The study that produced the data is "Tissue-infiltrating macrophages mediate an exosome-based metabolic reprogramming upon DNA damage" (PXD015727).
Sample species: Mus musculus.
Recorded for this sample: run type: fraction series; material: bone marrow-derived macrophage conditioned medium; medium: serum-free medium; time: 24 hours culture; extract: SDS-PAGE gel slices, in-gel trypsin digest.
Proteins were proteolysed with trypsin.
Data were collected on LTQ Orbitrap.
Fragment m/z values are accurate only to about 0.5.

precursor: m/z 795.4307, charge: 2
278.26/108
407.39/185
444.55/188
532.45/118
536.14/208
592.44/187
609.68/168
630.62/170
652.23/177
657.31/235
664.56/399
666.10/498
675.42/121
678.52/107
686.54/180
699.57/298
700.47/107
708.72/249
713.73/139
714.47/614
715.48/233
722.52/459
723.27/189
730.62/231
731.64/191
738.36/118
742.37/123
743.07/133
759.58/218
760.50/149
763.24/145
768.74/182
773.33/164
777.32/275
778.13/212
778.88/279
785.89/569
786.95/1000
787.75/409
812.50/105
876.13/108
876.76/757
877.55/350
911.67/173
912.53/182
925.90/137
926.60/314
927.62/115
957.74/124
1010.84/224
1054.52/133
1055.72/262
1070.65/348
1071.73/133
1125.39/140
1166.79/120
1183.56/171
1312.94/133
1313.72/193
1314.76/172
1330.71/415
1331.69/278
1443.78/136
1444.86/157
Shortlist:
1. NYELH[Carbamidomethyl]PDKYILK	90%
Monoisotopic mass: 1588.8249 Da
Share of listed intensity explained: 42%
Bond coverage: 8 of 11
Measured neutral mass: 1588.847 Da
Order not fixed by the main ion series: N1-Y2, P6-D7, Y9-I10
Ions assigned: 664.56 is y5; 876.76 is y7 +PD; 1070.65 is y8 +H[Carbamidomethyl]; 1183.56 is y9 +L; 592.44 is y9^2; 1312.94 is y10 +E; 278.26 is b2 +NY; 407.39 is b3 +E; 714.47 is b5 +LH[Carbamidomethyl]; 926.60 is b7 +PD; 1054.52 is b8 +K; 1330.71 is b10 +YI; 666.10 is b10^2; 1443.78 is b11 +L; 722.52 is b11^2; 1166.79 is y9-NH3; 1313.72 is b10-NH3; 686.54 is a5; 715.48 is b5 13C; 927.62 is b7 13C; 1071.73 is y8 13C; 1314.76 is b10-NH3 13C; 1331.69 is b10 13C